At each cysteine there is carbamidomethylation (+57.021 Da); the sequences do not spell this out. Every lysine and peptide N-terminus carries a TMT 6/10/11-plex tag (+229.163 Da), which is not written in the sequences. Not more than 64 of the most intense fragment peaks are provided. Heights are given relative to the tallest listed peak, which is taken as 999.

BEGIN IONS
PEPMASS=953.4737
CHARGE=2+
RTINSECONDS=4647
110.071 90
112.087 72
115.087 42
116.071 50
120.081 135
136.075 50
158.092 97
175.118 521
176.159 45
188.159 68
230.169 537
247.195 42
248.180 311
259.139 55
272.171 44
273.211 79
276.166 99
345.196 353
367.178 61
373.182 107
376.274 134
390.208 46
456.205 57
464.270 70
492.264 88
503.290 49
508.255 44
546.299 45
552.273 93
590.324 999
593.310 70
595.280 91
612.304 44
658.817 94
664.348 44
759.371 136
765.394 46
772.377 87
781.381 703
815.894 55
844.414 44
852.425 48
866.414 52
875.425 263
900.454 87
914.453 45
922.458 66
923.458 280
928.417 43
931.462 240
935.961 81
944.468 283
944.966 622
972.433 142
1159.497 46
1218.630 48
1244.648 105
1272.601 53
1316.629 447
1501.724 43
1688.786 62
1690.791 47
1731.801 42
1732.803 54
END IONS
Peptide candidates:
- DFTATFGPLDSLNTR + a sodium ion in place of a proton (+21.982 Da) (site open)	90%
Precursor neutral mass: 1904.933 Da
Marked peaks:
m/z 175.118: y1 +R
m/z 276.166: y2 +T
m/z 390.208: y3 +N
m/z 503.290: y4 +L
m/z 590.324: y5 +S
m/z 781.381: y14^2
m/z 345.196: b1 +D
m/z 492.264: b2 +F
m/z 593.310: b3 +T
m/z 664.348: b4 +A
m/z 765.394: b5 +T
m/z 1316.629: b10
m/z 158.092: y1-NH3
m/z 259.139: y2-NH3
m/z 373.182: y3-NH3
m/z 772.377: y14-H2O^2
m/z 464.270: a2
m/z 944.468: prec-H2O^2
m/z 944.966: prec-NH3^2
m/z 112.087: immonium R-NH3
m/z 120.081: immonium F
m/z 230.169: whole tag

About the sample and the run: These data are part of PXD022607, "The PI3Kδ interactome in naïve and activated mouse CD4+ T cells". Organism: Mus musculus. Sample conditions: material: CD4+ T cell blasts; extract: streptavidin affinity purification; mixed: p110δ-AviTag vs control pull-down, unstimulated vs TCR-stimulated. Peptides were produced with trypsin as the protease. Tandem mass spectra were obtained on Q Exactive Plus by means of HCD fragmentation.